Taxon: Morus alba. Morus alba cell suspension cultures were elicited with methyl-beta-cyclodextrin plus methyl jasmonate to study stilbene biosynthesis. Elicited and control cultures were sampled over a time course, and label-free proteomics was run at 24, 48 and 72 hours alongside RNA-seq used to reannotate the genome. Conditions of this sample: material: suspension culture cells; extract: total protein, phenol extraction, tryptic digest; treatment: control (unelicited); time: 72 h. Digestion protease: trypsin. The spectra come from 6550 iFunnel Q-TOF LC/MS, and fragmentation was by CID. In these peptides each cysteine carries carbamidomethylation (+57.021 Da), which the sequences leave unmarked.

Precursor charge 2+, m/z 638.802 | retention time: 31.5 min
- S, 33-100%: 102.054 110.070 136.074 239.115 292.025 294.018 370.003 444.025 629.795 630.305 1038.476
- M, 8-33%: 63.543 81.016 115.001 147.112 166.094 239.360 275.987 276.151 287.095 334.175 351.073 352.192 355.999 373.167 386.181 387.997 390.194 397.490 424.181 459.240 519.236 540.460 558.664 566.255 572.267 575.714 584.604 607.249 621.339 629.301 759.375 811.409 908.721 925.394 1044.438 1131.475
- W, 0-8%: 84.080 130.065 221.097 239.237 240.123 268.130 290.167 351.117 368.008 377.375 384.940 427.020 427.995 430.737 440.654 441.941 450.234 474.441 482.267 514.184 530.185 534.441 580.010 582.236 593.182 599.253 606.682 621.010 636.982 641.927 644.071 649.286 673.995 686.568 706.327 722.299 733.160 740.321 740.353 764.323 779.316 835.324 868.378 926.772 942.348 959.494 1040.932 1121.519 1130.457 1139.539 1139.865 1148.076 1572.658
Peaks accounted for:
- imm. K-NH3, 84.080
- imm. E, 102.054
- imm. H, 110.070
- imm. Y, 136.074
- y1, 147.112
- b2-H2O, 221.097
- b2, 239.115
- y2, 276.151
- int(LGY), 334.175
- b3, 352.192
- y3-NH3, 373.167
- y3, 390.194
- y4, 519.236
- b5, 572.267
- p-H2O(2+), 629.795
- b6-H2O, 740.353
- y6, 868.378
- y7, 925.394
- y8, 1038.476
- y9-H2O, 1121.519
- b9, 1130.457
- y9, 1139.539
Proposed peptides:
1) HTLGYWENEK (99%)
Mods: none
Molecular formula: C58H81N15O18
Matched intensity: 33%
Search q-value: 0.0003
Protein: Succinate dehydrogenase [ubiquinone] flavoprotein subunit, mitochondrial (L484_026826, W9SD93)
Precursor neutral mass: 1275.589 Da
Residues whose order the peaks leave open: none